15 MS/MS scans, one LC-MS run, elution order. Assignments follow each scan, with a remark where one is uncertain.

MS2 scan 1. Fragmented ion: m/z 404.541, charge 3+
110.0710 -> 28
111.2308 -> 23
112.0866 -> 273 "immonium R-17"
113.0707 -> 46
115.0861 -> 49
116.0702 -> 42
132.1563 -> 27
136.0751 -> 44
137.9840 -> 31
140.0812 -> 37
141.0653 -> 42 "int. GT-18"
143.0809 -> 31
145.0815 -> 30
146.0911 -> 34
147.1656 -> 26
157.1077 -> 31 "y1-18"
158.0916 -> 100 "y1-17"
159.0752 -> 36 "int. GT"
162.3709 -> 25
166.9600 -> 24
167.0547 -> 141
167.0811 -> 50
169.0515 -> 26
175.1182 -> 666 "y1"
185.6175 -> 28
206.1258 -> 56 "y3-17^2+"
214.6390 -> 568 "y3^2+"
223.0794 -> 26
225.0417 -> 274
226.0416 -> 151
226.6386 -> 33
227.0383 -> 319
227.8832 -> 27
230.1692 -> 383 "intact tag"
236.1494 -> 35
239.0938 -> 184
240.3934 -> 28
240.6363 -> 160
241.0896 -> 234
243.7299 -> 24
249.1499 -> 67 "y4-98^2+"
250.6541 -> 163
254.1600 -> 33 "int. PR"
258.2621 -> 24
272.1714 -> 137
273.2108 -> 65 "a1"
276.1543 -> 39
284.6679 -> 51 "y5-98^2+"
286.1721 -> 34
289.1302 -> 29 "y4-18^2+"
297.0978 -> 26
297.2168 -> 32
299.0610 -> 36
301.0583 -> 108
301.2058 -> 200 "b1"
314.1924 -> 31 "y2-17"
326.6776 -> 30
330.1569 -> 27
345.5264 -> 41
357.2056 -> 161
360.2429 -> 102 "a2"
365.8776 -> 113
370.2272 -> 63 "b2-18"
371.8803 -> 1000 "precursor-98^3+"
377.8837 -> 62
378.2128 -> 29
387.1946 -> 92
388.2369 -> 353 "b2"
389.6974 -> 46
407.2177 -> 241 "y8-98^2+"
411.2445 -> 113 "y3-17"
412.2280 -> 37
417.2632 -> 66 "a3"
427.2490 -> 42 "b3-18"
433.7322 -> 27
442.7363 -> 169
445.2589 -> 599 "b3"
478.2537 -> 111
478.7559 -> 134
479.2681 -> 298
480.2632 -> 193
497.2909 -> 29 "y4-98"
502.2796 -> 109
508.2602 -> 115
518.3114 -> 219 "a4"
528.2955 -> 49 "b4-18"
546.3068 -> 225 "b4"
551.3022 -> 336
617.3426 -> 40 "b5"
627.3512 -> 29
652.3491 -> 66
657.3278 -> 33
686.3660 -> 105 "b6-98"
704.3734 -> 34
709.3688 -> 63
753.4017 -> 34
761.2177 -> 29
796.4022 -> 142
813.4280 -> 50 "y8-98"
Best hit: (tmt)-ASGTAS(ph)PRR
Confidence: 0.95
Runners-up: nothing close
PTMs: a TMT 6/10/11-plex tag on the N-terminus and phosphorylation on S6
Backbone bonds with an ion: 7 of 8
Order not fixed by the main ion series: P7-R8

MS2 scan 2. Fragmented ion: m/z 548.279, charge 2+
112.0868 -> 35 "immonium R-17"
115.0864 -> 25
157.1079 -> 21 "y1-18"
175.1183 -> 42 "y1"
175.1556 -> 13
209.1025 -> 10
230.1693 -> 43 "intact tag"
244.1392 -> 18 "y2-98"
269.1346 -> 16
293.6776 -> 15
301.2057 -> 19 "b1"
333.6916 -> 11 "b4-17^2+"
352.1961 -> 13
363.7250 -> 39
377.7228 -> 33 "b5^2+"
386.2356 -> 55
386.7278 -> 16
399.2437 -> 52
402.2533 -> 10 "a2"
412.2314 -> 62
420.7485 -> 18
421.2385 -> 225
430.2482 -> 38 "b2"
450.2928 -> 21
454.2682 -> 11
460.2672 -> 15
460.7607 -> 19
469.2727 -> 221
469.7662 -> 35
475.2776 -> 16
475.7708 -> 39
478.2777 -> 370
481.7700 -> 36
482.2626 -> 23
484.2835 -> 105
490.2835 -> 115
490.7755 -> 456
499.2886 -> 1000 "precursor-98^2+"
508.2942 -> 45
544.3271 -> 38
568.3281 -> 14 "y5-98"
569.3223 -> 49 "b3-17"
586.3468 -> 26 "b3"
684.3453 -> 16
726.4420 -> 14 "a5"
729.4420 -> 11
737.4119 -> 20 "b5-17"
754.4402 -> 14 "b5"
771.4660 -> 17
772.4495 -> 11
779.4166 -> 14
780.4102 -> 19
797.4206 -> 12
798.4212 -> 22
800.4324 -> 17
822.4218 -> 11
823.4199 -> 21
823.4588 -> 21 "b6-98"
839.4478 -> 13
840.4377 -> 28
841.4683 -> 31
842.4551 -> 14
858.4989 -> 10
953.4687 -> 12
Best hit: (tmt)-AERPAS(ph)R
Confidence: 0.70
Runners-up: nothing close

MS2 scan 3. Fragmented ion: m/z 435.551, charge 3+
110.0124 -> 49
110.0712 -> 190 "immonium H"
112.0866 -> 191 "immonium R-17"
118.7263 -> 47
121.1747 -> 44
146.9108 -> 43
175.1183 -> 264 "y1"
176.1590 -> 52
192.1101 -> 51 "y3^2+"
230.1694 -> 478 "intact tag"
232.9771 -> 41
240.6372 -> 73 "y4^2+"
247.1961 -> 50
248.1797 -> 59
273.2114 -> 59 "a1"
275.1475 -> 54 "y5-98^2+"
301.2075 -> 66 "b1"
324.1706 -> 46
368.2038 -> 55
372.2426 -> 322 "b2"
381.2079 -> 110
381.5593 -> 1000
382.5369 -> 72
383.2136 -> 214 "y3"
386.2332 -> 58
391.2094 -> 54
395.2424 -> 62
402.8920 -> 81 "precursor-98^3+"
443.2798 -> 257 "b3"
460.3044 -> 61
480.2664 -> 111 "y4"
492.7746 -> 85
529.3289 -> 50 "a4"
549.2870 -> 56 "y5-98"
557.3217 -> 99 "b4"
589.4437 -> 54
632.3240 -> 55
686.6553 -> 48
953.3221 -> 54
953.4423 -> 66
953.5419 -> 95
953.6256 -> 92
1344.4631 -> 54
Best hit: (tmt)-AAANTS(ph)PHAR
Confidence: 0.65
Runners-up: nothing close

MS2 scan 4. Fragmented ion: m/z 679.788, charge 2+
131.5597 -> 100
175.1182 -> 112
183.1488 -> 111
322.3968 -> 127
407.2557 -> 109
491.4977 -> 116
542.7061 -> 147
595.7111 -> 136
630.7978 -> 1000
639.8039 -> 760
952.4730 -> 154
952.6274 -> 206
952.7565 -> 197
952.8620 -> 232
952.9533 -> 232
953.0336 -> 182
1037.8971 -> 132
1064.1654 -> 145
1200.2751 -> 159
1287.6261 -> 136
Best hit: unknown

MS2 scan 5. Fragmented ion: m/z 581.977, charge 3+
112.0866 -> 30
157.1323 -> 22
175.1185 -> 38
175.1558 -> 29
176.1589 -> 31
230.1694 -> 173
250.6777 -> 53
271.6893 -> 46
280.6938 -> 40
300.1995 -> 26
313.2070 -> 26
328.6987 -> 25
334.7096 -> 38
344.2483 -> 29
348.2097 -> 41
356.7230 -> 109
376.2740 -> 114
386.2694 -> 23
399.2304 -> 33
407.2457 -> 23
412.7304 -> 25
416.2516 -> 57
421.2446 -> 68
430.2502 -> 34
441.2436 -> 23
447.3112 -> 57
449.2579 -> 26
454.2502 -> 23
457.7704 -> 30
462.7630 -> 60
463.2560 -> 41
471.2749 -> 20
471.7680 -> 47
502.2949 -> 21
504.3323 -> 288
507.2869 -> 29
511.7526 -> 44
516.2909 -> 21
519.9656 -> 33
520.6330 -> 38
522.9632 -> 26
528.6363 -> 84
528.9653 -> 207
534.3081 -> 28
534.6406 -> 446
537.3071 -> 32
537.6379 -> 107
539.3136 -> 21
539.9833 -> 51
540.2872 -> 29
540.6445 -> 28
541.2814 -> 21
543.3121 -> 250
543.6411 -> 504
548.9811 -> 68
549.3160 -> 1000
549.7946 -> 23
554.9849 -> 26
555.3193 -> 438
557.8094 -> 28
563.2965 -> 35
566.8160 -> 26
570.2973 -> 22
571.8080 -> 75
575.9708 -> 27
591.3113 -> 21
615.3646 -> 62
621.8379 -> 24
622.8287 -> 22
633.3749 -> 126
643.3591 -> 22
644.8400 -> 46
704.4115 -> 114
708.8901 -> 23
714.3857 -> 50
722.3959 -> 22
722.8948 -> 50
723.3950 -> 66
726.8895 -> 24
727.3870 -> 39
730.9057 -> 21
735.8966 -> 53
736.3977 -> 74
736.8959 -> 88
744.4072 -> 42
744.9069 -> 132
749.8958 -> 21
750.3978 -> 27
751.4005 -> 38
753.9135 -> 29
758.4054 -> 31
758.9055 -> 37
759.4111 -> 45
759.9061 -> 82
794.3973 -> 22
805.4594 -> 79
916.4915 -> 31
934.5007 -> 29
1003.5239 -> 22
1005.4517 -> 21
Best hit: no reliable match

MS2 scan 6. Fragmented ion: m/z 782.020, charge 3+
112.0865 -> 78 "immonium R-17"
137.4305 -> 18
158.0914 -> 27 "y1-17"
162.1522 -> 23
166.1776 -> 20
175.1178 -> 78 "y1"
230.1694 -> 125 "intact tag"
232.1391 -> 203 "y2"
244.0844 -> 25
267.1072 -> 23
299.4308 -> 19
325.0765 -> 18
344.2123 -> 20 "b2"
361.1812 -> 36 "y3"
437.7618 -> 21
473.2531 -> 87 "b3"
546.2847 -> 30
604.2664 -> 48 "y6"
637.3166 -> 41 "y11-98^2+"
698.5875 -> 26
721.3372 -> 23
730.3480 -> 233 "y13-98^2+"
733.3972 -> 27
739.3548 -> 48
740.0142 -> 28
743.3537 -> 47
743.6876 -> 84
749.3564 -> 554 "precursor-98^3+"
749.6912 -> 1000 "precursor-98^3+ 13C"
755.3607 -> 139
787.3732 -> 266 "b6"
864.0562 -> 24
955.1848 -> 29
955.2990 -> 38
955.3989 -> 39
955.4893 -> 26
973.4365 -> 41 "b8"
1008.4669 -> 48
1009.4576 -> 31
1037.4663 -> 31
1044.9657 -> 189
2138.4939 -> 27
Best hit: (tmt)-GGEQADGEGGS(ph)K(tmt)EGGEEGR
Confidence: 0.90
Runners-up: nothing close
PTMs: a TMT 6/10/11-plex tag on the N-terminus, phosphorylation on S11 and a TMT 6/10/11-plex tag on K12
Backbone bonds with an ion: 8 of 18
Order not fixed by the main ion series: G1-G2, Q4-D6, G7-E8, G9-E13, G14-E16

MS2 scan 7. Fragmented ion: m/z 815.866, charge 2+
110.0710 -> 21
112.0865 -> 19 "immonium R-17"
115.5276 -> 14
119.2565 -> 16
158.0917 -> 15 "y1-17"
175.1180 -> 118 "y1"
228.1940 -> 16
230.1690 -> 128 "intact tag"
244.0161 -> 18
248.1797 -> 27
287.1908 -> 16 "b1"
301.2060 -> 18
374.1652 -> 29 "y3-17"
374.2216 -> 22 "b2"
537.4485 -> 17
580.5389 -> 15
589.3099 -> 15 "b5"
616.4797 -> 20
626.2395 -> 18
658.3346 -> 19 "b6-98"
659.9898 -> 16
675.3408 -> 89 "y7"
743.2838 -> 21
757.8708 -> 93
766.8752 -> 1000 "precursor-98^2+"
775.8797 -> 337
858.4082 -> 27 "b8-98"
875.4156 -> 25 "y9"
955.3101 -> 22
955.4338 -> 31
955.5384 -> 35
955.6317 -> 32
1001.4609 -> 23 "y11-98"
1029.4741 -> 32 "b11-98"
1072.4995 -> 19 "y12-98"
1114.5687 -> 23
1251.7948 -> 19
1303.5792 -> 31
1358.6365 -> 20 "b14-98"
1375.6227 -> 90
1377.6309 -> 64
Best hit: (tmt)-GSSAGS(ph)AEGGGLSER
Confidence: 0.98
Runners-up: nothing close
PTMs: a TMT 6/10/11-plex tag on the N-terminus and phosphorylation on S6
Backbone bonds with an ion: 6 of 14
Order not fixed by the main ion series: S3-G5, A7-E8, G9-E14

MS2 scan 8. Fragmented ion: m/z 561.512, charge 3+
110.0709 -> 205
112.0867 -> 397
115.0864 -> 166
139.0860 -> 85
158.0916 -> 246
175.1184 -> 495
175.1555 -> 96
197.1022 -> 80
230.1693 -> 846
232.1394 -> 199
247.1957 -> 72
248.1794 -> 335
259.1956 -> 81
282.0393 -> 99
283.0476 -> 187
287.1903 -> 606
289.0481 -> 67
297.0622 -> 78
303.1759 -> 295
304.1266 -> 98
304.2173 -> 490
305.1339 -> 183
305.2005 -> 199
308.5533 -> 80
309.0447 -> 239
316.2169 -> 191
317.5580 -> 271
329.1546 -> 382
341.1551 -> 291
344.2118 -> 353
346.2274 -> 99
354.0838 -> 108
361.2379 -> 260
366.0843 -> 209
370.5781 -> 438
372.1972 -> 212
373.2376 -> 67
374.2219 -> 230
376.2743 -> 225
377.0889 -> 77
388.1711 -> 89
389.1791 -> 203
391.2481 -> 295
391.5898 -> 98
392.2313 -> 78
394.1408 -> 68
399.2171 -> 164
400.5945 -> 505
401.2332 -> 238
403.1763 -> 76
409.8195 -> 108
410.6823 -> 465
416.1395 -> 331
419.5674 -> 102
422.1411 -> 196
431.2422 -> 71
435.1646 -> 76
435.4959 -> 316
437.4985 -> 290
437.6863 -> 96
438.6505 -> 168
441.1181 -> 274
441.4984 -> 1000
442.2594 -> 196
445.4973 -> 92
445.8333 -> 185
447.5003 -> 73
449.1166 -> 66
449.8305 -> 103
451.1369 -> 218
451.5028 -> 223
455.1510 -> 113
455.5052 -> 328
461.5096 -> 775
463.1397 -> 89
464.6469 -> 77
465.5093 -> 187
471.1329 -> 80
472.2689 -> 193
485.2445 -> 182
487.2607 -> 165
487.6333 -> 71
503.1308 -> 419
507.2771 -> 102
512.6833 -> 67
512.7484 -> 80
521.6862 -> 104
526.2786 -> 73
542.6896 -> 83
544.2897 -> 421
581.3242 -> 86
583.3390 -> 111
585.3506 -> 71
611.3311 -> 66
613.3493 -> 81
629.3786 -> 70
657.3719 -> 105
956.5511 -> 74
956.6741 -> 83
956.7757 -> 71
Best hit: not identified

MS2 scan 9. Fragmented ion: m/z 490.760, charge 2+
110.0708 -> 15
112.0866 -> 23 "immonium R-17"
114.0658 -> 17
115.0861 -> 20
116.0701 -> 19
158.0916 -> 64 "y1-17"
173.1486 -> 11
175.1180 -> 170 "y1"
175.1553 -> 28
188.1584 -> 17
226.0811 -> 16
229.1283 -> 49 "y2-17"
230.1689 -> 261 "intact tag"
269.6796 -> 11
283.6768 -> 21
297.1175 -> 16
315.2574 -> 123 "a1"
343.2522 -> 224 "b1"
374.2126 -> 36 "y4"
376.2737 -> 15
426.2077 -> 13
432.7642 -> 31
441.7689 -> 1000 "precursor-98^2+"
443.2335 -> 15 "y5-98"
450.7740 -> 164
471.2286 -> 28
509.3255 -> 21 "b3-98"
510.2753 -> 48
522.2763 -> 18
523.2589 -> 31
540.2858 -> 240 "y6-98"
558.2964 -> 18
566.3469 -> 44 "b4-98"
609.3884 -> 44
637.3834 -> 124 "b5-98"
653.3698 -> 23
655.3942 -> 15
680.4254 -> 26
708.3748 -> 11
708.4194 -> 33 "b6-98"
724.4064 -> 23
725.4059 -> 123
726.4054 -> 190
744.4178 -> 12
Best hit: (tmt)-LPS(ph)GAAR
Confidence: 0.95
Runners-up: nothing close
PTMs: a TMT 6/10/11-plex tag on the N-terminus and phosphorylation on S3
Backbone bonds with an ion: 3 of 6
Order not fixed by the main ion series: P2-S3, G4-A6

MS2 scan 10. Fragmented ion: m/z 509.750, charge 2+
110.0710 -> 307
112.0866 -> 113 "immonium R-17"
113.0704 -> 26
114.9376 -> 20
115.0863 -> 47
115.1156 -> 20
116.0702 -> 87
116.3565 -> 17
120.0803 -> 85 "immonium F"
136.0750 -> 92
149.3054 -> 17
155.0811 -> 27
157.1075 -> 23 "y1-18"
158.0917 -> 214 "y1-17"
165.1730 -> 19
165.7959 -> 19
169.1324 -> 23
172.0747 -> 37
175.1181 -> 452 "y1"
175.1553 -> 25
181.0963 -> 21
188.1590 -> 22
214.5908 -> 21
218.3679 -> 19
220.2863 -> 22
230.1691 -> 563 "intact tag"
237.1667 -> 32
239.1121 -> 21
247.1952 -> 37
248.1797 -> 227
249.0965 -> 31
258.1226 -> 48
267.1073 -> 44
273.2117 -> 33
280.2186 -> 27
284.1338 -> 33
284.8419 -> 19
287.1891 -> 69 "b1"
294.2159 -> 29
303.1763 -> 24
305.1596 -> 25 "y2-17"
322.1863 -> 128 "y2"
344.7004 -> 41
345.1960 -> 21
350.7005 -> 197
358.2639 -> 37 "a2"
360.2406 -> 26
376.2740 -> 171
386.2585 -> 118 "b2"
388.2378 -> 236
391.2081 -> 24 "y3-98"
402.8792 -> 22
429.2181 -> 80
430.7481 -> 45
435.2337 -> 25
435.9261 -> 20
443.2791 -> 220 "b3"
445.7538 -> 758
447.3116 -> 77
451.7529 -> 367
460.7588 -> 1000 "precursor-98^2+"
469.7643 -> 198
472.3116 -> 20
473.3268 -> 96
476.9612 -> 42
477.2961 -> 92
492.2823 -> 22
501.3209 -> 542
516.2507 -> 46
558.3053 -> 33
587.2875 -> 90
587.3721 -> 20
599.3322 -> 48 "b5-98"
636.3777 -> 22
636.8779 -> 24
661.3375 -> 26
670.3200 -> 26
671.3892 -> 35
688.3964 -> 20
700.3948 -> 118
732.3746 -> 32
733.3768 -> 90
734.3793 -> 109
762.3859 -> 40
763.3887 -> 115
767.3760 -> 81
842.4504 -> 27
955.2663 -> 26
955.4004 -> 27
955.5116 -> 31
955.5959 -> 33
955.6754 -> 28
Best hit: (tmt)-GVGSS(ph)FR
Confidence: 0.35
Runners-up: (tmt)-GVGS(ph)SFR (prob. 0.10)

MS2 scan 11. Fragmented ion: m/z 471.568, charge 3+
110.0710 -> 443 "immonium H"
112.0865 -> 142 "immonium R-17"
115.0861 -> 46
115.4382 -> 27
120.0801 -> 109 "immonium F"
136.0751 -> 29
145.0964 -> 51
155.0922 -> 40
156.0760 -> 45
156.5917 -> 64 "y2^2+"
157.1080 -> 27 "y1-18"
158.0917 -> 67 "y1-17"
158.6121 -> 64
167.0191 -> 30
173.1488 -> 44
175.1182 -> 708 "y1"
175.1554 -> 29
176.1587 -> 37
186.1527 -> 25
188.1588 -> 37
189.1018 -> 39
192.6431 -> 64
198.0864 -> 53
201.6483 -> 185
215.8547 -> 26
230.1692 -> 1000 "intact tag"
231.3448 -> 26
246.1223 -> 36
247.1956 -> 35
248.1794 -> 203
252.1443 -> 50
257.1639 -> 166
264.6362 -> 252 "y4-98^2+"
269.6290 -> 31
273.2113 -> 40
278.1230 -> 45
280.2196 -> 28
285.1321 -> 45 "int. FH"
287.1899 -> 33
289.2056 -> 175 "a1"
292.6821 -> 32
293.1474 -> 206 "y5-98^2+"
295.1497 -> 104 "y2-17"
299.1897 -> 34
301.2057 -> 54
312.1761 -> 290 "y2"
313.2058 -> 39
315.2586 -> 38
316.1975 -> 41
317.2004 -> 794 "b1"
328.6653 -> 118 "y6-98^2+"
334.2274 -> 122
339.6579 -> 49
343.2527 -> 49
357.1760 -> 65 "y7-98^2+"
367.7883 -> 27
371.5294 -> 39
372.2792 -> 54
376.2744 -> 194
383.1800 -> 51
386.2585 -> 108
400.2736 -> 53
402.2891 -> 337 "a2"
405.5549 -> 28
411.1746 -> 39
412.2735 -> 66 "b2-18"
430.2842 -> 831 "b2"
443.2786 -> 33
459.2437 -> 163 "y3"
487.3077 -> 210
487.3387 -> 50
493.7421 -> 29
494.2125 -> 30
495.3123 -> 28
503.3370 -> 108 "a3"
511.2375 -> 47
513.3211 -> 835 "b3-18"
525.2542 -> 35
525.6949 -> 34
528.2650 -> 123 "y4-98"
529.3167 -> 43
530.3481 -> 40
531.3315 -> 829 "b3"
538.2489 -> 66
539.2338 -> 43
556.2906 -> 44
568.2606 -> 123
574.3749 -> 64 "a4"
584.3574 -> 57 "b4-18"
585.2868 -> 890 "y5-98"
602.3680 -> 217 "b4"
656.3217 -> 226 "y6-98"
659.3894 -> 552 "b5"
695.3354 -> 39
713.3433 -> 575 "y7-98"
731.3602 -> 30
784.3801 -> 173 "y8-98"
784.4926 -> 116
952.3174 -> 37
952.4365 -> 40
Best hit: (tmt)-SITAGAGS(ph)FHR
Confidence: 0.99
Runners-up: nothing close
PTMs: a TMT 6/10/11-plex tag on the N-terminus and phosphorylation on S8
Backbone bonds with an ion: 8 of 10
Order not fixed by the main ion series: A6-S8

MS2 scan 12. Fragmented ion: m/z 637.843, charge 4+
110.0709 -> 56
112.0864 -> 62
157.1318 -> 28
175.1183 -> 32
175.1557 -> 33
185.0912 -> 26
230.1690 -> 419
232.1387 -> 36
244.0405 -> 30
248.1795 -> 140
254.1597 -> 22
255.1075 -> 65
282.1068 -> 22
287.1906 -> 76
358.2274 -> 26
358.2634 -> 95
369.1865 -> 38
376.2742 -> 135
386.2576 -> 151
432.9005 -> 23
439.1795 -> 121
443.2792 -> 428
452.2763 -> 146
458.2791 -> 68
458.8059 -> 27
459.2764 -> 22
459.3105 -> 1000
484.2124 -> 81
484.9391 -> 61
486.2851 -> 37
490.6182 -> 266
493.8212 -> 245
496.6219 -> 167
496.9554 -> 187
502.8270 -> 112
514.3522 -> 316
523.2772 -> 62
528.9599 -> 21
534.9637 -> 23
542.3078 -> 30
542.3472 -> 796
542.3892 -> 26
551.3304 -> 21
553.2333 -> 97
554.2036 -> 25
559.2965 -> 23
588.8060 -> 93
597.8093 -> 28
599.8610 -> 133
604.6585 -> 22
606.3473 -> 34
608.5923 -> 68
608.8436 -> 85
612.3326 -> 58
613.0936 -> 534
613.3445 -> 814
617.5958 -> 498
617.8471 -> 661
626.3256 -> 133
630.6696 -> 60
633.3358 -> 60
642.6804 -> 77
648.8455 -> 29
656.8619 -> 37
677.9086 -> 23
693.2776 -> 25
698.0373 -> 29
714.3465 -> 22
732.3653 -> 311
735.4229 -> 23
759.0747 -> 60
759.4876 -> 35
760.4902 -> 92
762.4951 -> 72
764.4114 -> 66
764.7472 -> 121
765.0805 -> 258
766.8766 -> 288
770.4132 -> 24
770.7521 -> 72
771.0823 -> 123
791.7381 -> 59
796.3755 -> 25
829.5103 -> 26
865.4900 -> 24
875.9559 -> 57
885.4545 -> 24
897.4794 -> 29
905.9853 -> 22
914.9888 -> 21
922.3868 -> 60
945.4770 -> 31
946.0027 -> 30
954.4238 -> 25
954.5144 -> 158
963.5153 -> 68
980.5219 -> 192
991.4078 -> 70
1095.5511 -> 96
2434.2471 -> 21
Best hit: unidentified

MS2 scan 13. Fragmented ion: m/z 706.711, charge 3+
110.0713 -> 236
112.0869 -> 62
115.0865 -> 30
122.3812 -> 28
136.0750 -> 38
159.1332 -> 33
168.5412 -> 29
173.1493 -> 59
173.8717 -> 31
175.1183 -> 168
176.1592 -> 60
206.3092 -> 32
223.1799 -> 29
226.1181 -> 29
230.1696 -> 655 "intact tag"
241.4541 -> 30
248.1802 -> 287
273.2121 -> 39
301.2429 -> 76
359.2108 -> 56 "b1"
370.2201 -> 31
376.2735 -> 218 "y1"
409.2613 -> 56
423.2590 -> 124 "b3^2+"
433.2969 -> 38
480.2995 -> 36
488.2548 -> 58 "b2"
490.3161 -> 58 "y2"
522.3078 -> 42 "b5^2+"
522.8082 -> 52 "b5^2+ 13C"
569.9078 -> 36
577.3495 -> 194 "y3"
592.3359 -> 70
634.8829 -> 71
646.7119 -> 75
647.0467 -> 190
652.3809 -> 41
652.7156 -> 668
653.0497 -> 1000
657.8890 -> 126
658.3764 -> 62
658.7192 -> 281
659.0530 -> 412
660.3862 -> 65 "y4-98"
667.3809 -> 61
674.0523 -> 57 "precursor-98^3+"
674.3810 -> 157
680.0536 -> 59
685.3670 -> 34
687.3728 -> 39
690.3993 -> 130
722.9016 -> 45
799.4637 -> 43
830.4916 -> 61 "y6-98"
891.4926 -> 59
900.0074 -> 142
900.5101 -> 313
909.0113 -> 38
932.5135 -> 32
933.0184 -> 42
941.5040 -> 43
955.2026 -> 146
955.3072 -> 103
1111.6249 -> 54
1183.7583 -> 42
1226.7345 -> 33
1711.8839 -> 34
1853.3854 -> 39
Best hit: (tmt)-EEK(tmt)PTM(ox)GLT(ph)SNK(tmt)
Confidence: 0.90
Runners-up: nothing close
PTMs: a TMT 6/10/11-plex tag on the N-terminus, a TMT 6/10/11-plex tag on K3, oxidation on M6, phosphorylation on T9 and a TMT 6/10/11-plex tag on K12
Backbone bonds with an ion: 7 of 11
Order not fixed by the main ion series: P4-T5, M6-T9

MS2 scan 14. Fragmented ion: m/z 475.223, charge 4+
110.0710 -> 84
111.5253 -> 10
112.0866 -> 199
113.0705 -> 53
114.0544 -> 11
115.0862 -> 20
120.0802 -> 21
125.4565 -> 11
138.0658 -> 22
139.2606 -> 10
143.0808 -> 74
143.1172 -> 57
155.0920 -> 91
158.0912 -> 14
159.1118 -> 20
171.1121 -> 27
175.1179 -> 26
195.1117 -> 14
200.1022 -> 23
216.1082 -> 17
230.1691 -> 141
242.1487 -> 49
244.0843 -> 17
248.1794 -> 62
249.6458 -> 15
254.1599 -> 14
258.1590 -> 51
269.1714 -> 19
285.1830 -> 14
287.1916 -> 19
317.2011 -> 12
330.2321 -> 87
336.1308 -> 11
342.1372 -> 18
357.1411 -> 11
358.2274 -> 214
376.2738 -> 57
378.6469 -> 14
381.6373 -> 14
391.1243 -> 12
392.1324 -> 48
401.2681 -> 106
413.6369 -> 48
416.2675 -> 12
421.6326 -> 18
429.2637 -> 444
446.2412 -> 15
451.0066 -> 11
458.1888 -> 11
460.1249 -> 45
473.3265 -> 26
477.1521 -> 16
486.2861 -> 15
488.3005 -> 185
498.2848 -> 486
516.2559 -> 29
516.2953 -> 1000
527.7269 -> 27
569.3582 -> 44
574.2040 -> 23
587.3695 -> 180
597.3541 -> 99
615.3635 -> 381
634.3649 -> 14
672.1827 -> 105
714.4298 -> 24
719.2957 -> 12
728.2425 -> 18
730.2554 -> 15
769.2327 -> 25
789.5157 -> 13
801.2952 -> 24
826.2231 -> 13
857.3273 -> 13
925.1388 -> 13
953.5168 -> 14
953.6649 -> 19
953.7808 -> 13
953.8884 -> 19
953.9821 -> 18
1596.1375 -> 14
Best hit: unassigned

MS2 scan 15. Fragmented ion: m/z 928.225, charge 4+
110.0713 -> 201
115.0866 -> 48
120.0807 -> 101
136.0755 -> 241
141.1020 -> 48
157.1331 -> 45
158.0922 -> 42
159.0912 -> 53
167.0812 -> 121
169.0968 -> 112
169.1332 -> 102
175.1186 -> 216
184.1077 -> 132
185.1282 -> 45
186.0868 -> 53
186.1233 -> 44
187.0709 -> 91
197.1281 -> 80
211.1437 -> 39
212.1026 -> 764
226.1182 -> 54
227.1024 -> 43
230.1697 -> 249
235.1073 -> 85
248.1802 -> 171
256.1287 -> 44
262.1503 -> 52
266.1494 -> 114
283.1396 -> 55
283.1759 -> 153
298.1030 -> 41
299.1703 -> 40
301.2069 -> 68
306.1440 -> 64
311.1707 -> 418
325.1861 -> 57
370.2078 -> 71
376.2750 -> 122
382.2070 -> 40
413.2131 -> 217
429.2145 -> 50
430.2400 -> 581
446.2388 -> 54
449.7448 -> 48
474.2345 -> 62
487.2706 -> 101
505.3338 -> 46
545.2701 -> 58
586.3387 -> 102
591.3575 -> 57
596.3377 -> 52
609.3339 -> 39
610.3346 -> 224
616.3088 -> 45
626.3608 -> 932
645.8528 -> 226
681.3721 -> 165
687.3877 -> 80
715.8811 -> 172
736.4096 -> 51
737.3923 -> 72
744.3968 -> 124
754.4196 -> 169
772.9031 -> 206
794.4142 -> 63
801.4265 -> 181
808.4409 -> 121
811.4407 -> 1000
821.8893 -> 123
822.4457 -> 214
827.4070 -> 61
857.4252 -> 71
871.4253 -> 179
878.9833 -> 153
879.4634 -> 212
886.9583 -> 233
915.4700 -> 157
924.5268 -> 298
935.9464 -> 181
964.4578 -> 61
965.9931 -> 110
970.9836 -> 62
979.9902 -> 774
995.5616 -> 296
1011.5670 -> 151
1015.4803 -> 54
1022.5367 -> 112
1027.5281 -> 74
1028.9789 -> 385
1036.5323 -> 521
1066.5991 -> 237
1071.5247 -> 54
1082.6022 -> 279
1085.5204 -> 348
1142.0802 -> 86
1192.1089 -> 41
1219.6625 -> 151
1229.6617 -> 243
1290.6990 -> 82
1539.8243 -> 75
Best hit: no peptide assigned

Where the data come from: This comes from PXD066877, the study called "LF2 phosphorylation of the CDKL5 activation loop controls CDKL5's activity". The analysed material came from Chlamydomonas reinhardtii. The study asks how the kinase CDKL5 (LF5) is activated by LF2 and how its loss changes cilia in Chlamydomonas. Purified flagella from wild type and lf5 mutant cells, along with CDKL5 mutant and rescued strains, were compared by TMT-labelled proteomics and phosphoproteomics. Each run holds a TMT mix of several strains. Sample details: method: TMT 6-plex, Q Exactive Plus. The proteins were cleaved with trypsin. The data were collected using HCD fragmentation.